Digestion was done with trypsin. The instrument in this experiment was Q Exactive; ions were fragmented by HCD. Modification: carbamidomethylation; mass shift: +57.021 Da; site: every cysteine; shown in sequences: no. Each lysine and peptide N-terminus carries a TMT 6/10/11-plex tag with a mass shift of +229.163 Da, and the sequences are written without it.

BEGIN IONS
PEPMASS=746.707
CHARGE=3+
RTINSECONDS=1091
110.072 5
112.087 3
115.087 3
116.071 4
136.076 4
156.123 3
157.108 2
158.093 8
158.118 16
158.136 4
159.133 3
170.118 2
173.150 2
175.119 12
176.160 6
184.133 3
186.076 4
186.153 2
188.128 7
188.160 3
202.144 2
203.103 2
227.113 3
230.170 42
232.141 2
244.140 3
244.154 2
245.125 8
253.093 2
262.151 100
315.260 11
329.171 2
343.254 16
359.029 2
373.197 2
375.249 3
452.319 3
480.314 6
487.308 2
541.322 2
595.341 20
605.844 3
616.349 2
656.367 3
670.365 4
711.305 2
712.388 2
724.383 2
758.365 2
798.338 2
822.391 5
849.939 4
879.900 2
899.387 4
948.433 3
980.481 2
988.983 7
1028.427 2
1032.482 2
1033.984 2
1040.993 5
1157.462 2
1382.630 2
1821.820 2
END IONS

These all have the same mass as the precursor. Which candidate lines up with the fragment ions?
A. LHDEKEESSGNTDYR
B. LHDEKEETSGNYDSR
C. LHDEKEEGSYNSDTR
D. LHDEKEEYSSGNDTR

B = LHDEKEETSGNYDSR. Counting the matched b and y ions gives 15 for A, 19 for B, 15 for C and 15 for D.

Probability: 99%
Annotated peaks:
m/z 175.12: y1
m/z 262.15: y2
m/z 711.31: y6
m/z 798.34: y7
m/z 899.39: y8
m/z 1028.43: y9
m/z 1157.46: y10
m/z 822.39: y12^2
m/z 879.90: y13^2
m/z 948.43: y14^2
m/z 343.25: b1
m/z 480.31: b2
m/z 595.34: b3
m/z 724.38: b4
m/z 541.32: b5^2
m/z 605.84: b6^2
m/z 670.37: b7^2
m/z 849.94: b11^2
m/z 988.98: b13^2
m/z 157.11: y1-H2O
m/z 158.09: y1-NH3
m/z 244.14: y2-H2O
m/z 245.13: y2-NH3
m/z 315.26: a1
m/z 452.32: a2
m/z 253.09: int(HD)
m/z 487.31: int(EK)
m/z 616.35: int(EKE)
m/z 110.07: immonium H
m/z 112.09: immonium R-NH3
m/z 136.08: immonium Y
m/z 230.17: tag ion